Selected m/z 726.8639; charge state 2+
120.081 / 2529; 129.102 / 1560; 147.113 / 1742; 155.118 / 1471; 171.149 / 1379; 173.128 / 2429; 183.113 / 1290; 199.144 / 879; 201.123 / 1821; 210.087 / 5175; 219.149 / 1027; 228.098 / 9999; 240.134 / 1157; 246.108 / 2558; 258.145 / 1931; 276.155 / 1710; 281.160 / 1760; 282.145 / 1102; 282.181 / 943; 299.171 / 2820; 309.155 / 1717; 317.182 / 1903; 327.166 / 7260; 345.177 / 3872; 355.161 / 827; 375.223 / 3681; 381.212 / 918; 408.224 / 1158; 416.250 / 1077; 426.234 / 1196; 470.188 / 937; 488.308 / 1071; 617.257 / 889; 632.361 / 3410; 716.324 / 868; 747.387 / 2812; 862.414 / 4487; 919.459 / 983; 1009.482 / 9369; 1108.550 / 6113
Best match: GSTVVFDDGSIVEK (prob. 99%)
Modifications: none | Elemental formula: C63H101N15O24 | Calculated mass: 1451.7144 Da | Mass error: -0.8 ppm | Matched intensity: 75% | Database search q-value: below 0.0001 | From protein: Flavin-containing monooxygenase (LOC127350568, A0A8C4DID8) | Species: Dicentrarchus labrax | Precursor neutral mass: 1451.713 Da | Order not fixed by the main ion series: G1-T3, G9-S10
Peak labels: 147.11 is y1; 276.16 is y2; 375.22 is y3; 488.31 is y4; 632.36 is y6; 747.39 is y7; 862.41 is y8; 1009.48 is y9; 1108.55 is y10; 246.11 is b3; 345.18 is b4; 129.10 is y1-H2O; 258.15 is y2-H2O; 228.10 is b3-H2O; 327.17 is b4-H2O; 426.23 is b5-H2O; 317.18 is a4; 171.15 is VV-CO internal; 173.13 is TV-CO internal; 183.11 is TV-H2O internal; 199.14 is VV internal; 201.12 is TV internal; 120.08 is immonium F

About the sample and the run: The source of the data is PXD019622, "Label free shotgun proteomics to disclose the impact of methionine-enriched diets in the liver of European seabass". The origin of the sample is Dicentrarchus labrax. The sample: material: liver; time: 85 days of feeding. Digestion protease: trypsin. Data were collected on Q Exactive.